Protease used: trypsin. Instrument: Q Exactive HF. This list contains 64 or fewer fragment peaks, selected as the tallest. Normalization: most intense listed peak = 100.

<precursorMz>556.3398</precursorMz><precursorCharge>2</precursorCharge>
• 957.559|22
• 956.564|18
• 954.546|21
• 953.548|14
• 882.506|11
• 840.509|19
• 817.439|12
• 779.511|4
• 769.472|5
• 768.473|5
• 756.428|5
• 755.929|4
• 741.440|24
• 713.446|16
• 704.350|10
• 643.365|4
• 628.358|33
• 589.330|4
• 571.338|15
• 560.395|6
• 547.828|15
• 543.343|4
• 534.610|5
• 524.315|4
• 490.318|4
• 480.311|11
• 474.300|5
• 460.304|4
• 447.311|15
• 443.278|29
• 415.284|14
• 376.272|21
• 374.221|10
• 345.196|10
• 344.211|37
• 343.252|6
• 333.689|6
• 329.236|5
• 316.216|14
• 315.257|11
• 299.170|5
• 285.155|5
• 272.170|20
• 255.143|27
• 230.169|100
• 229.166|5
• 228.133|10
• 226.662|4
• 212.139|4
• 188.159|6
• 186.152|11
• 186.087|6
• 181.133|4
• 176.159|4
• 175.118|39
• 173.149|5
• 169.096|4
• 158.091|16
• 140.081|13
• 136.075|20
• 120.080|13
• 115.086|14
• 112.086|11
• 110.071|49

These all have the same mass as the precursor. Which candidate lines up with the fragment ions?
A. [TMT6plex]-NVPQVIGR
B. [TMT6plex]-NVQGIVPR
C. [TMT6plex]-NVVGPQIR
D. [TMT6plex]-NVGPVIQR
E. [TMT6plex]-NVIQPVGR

Answer: B
Compare the matched b and y ions: 4 for A, 9 for B, 4 for C, 4 for D and 4 for E.

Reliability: 0.99
Fragment assignments:
175.118 y1
272.170 y2
768.473 y7
344.211 b1
443.278 b2
571.338 b3
628.358 b4
741.440 b5
840.509 b6
158.091 y1-NH3
255.143 y2-NH3
524.315 y5-NH3
316.216 a1
415.284 a2
543.343 a3
713.446 a5
547.828 precursor-NH3²⁺
285.155 VQG internal
299.170 QGI internal
112.086 imm(R-NH3)
230.169 cleaved tag
769.472 y7+i